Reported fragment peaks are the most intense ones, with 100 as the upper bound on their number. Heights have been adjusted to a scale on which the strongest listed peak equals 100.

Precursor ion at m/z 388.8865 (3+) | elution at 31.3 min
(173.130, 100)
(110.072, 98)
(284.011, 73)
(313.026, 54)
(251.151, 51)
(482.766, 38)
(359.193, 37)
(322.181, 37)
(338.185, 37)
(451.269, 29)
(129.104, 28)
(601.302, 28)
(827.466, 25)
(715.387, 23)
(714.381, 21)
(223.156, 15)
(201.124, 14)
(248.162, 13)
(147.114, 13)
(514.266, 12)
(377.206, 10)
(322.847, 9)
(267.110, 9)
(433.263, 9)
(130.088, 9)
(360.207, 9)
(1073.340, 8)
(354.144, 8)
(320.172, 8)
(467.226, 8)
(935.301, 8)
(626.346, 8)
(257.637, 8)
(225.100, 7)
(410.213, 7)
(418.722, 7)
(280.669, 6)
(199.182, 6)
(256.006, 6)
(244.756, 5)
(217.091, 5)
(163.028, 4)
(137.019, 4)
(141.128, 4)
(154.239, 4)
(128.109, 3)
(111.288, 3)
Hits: {"SLHLLSHETK": 0.99}
Molecular formula: C51H85N15O16 | Theoretical neutral mass: 1163.6299 Da | Protein: Centrosomal protein 43 (CEP43, O95684) | Residues: 216-225 | Residues the ladder does not order: S1-L2
Fragment assignments: [(173.130, "a2"), (110.072, "immonium H"), (251.151, "internal LH"), (482.766, "y8 2+"), (359.193, "y3-H2O"), (322.181, "y8 3+"), (338.185, "b3"), (451.269, "b4"), (129.104, "y1-H2O"), (601.302, "y5"), (827.466, "y7"), (714.381, "y6"), (223.156, "internal LH-CO"), (201.124, "b2"), (248.162, "y2"), (147.114, "y1"), (514.266, "y4"), (377.206, "y3"), (267.110, "internal HE"), (433.263, "b4-H2O"), (130.088, "y1-NH3"), (354.144, "internal SHE"), (320.172, "b3-H2O"), (467.226, "internal LSHE"), (257.637, "y4 2+"), (225.100, "internal SH")]

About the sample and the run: Organism of origin: Homo sapiens. How were the ions fragmented? By HCD.